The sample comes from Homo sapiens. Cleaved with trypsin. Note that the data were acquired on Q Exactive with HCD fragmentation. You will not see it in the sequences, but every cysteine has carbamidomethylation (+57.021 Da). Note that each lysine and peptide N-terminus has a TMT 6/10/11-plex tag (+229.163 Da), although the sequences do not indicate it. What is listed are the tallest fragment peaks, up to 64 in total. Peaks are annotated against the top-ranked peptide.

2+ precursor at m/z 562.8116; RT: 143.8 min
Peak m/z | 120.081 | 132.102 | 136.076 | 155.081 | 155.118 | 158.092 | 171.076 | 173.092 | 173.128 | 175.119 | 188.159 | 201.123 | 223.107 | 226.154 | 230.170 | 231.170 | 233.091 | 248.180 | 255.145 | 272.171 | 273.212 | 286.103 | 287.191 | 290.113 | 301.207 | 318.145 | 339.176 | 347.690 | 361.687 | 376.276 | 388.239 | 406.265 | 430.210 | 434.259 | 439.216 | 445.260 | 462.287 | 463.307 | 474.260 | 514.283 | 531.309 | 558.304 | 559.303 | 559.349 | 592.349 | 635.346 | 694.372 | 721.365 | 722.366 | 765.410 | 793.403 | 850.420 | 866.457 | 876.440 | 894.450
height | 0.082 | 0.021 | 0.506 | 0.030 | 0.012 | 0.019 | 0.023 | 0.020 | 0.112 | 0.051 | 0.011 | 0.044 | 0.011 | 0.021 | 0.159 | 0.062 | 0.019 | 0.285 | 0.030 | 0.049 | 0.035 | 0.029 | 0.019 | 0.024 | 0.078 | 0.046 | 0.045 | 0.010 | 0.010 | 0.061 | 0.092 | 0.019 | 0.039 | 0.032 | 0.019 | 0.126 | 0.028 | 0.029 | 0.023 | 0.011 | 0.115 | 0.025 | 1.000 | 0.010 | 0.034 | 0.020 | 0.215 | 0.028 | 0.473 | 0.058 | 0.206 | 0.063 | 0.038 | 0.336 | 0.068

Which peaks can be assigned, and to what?
132.102 is y1 | 136.076 is Imm-Y | 155.081 is internal-AT-H2O | 173.092 is internal-AT | 173.128 is internal-TV-CO | 201.123 is internal-TV | 230.170 is whole tag | 231.170 is y2 | 273.212 is a1 | 301.207 is b1 | 388.239 is b2 | 445.260 is b3 | 531.309 is a4 | 559.303 is b4 | 694.372 is a5 | 722.366 is b5 | 765.410 is a6 | 793.403 is b6 | 866.457 is a7 | 876.440 is b7-H2O | 894.450 is b7

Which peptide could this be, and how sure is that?
ASGNYATVI
Certainty: 0.99

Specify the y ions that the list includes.
y1 and y2.

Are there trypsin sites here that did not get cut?
It has none.

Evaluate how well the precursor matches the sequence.
The error is +0.9 ppm, given a calculated m/z of 562.8111.